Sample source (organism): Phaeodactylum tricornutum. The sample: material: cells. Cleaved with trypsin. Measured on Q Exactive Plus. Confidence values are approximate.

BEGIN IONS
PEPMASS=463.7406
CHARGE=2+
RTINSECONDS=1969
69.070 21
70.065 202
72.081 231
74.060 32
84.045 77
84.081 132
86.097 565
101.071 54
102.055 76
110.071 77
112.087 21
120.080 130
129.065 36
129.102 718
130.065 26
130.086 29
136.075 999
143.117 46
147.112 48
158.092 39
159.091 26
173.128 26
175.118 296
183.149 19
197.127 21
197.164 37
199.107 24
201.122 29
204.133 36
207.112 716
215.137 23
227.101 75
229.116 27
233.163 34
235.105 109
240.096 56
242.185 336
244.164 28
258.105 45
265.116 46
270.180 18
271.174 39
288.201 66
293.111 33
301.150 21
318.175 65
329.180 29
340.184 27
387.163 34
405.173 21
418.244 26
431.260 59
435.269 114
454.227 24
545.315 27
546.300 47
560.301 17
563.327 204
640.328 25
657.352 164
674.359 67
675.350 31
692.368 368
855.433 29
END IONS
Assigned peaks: y1 at 175.118; y2 at 288.201; y3 at 435.269; y4 at 563.327; y5 at 692.368; y6 at 855.433; b2 at 235.105; y1-NH3 at 158.092; y2-NH3 at 271.174; y3-NH3 at 418.244; y4-H2O at 545.315; y4-NH3 at 546.300; y5-H2O at 674.359; a2 at 207.112; int. EQ-H2O at 240.096; int. EQ at 258.105; int. YE-CO at 265.116; int. YE at 293.111; int. EQF-H2O at 387.163; int. EQF at 405.173; immonium E-H2O at 84.045; immonium L/I at 86.097; immonium Q at 101.071; immonium E at 102.055; immonium R-NH3 at 112.087; immonium F at 120.080; immonium Y at 136.075
Ranking:
  AYEQFIR | 99%
Molecular formula: C43H63N11O12; Calculated mass: 925.4658 Da; Precursor error: +0.9 ppm; Explained intensity: 60%; Protein's organism: Phaeodactylum tricornutum; Residues the ladder does not order: none